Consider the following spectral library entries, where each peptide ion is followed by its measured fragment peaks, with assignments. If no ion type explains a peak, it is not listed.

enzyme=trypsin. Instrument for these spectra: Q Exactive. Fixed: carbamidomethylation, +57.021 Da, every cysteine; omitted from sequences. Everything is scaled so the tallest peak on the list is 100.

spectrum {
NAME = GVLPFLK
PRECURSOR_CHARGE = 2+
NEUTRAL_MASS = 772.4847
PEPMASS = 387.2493
# Mass	RelativeIntensity [%]	assignment
120.078	11.7	imm. F
129.102	100.0	a2
130.086	5.7	y1-NH3
147.112	13.8	y1
157.097	20.3	b2
183.148	6.7	int LP-CO
211.143	11.3	int LP
217.133	29.2	int PF-CO
242.186	2.1	a3
245.128	46.3	int PF
252.662	7.6	y4^2
260.196	26.4	y2
358.211	23.2	int LPF
407.262	14.7	y3
471.294	2.9	int LPFL
504.317	39.7	y4
617.398	11.1	y5
}
Confidence: almost certain, 99%

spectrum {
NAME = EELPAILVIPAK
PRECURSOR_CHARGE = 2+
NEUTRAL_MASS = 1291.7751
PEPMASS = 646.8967
# Mass	RelativeIntensity [%]	assignment
102.056	13.2	a1
129.103	10.8	y1-H2O
130.086	7.9	y1-NH3
141.103	34.6	int PA-CO
147.113	26.3	y1
169.097	58.7	int PA
213.159	7.9	int LV
218.150	9.1	y2
227.176	8.2	int IL
231.097	52.7	a2
241.082	26.0	b2-H2O
259.093	61.8	b2
282.182	48.0	int LPA
298.212	8.0	int AIL
315.203	100.0	y3
326.243	5.7	int ILV
381.250	5.6	int VIPA
395.266	51.6	int LPAI
397.281	8.7	int AILV
428.288	26.4	y4
461.310	5.3	y9^2
494.335	62.7	int PAILV
527.355	5.8	y5
607.414	13.8	int PAILVI
640.436	12.7	y6
753.515	6.7	y7
824.559	12.3	y8
921.611	10.6	y9
}
Confidence: almost certain, 99%

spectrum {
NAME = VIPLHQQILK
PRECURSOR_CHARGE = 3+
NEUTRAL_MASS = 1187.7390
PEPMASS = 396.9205
# Mass	RelativeIntensity [%]	assignment
84.082	14.5	imm. K-NH3
86.097	100.0	imm. L/I
110.072	17.9	imm. H
129.103	13.4	y1-H2O
130.087	12.7	y1-NH3
147.113	19.6	y1
183.150	21.1	int IP-CO
185.165	63.9	a2
211.145	4.3	int IP
213.160	7.4	b2
251.151	5.1	int LH
260.198	9.3	y2
266.125	7.2	int HQ
348.204	7.1	int PLH
394.184	8.3	int HQQ
476.261	4.6	int PLHQ
484.317	4.1	y4-NH3
501.341	3.9	y4
507.269	16.1	int LHQQ
604.321	36.9	int PLHQQ
612.375	7.7	y5-NH3
629.400	12.9	y5
717.407	13.1	int PLHQQI
766.458	65.3	y6
879.540	14.9	y7
976.594	13.1	y8
}
Confidence: almost certain, 99%

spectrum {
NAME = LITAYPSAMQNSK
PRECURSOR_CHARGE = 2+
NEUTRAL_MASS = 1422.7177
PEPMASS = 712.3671
# Mass	RelativeIntensity [%]	assignment
129.102	7.4	y1-H2O
136.076	69.2	imm. Y
173.093	6.8	int TA
199.181	63.7	a2
227.176	32.6	b2
238.118	5.3	int PSA-H2O
256.129	11.8	int PSA
310.213	16.1	b3-H2O
328.224	12.4	b3
336.154	16.4	int TAY
348.188	16.3	y3
381.250	13.7	b4-H2O
459.222	13.7	y4-NH3
476.243	12.7	y4
765.347	9.7	y7
862.416	100.0	y8
1025.460	11.5	y9
}
Confidence: almost certain, 99%